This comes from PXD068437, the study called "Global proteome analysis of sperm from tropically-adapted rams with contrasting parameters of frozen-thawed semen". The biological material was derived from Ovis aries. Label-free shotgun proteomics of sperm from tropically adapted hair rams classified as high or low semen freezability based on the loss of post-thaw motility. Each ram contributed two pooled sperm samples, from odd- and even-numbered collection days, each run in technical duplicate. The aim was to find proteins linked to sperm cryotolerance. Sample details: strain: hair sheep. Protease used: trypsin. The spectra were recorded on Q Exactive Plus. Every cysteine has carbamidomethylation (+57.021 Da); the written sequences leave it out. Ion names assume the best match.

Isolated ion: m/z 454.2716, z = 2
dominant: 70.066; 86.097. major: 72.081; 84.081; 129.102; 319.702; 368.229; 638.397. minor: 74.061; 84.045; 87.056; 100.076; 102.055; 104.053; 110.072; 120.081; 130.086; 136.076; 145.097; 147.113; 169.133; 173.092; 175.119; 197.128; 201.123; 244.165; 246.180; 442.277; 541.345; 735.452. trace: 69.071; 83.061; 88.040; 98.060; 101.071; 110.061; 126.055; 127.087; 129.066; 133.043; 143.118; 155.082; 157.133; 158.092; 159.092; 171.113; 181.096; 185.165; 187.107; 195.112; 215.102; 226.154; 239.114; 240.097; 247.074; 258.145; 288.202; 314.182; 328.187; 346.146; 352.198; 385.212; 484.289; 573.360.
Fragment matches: 175.119: y1; 288.202: y2; 442.277: y4; 541.345: y5; 638.397: y6; 319.702: y6++; 735.452: y7; 368.229: y7++; 173.092: b2; 158.092: y1-NH3; 155.082: b2-H2O; 145.097: a2; 169.133: int. PV-CO; 195.112: int. PP; 197.128: int. PV; 70.066: immonium P; 72.081: immonium V; 74.061: immonium T; 86.097: immonium L/I
Candidates, best first:
- ATPPVGPLR (99%)
PTMs: none; Monoisotopic mass: 906.5287 Da; Explained intensity: 59%; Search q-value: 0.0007; Cleavage: one end was not made by the enzyme; Residues whose order the peaks leave open: A1-T2, G6-P7